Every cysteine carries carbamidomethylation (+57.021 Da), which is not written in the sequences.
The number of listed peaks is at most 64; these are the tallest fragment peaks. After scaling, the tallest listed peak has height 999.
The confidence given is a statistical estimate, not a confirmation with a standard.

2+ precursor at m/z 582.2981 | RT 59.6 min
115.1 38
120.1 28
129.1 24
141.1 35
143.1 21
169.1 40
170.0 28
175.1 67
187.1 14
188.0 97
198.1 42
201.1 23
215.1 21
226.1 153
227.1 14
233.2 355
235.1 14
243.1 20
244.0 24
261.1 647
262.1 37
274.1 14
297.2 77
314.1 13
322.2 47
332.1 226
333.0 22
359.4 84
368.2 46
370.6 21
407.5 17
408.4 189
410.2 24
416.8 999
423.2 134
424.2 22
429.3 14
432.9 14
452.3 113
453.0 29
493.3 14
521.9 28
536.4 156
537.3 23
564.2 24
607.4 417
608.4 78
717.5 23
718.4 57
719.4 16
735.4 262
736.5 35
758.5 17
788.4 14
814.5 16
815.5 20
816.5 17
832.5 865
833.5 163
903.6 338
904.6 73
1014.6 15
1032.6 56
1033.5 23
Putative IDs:
1. MEAPQALTFR: 99%
Modified residues: none; Theoretical neutral mass: 1162.5805 Da; Cleavages seen: 9 of 9; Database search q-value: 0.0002; Source protein: Branched-chain-amino-acid aminotransferase (N4G62_17960, A0ABU5LW25); Protein positions: 1-10; Order not shown by the fragments: none
Annotation: F immonium at 120.1 | y1 at 175.1 | a2 at 233.2 | b2-18 at 243.1 | b2-17 at 244.0 | b2 at 261.1 | b3-18 at 314.1 | y2 at 322.2 | b3 at 332.1 | y6-18^2 at 359.4 | y6^2 at 368.2 | y7^2 at 416.8 | y3 at 423.2 | y3 13C at 424.2 | y8^2 at 452.3 | y4 at 536.4 | y4 13C at 537.3 | y5 at 607.4 | y5 13C at 608.4 | y6-18 at 717.5 | y6-17 at 718.4 | y6-17 13C at 719.4 | y6 at 735.4 | y6 13C at 736.5 | y7-17 at 815.5 | y7 at 832.5 | y7 13C at 833.5 | y8 at 903.6 | y8 13C at 904.6 | y9-18 at 1014.6 | y9 at 1032.6 | y9 13C at 1033.5

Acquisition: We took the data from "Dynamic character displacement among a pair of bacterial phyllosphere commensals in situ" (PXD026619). The study covers Rhizobium sp. Leaf68 and Sphingomonas sp. Leaf257. Enzyme: trypsin. The fragmentation method was HCD, and the measurements were made on Orbitrap Fusion. Fragment masses are of low resolution, good to about 0.5 m/z.